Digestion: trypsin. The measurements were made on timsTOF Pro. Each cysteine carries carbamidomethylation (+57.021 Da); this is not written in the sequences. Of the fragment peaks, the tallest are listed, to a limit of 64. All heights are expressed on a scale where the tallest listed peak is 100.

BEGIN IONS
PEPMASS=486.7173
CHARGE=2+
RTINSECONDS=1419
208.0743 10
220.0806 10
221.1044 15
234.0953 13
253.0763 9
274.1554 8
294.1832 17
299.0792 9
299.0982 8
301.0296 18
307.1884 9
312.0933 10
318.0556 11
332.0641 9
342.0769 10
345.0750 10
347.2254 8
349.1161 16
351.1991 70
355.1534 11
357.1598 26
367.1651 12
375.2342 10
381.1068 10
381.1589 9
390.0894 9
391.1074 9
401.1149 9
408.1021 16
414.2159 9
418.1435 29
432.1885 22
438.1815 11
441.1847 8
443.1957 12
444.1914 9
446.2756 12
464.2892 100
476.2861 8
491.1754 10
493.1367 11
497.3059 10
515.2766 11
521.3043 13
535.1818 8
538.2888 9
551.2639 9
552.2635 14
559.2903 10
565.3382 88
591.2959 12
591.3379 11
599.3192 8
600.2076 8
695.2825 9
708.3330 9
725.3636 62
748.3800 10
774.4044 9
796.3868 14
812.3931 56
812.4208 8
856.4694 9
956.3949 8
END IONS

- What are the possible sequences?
  CSCTLGFK (confidence 0.99)

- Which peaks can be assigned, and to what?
  y2 (294.1832) | internal SCT (349.1161) | y3 (351.1991) | b3-H2O (390.0894) | b3 (408.1021) | y4-H2O (446.2756) | y4 (464.2892) | y5 (565.3382) | y6-NH3 (708.3330) | y6 (725.3636) | y7 (812.3931)

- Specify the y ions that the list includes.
  y2, y3, y4, y5, y6 and y7.

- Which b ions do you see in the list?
  b3.

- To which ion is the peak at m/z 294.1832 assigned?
  The identity of the m/z 294.1832 peak is y2: the last 2 residues (FK), charge 1+.

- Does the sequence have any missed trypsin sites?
  Count: 0.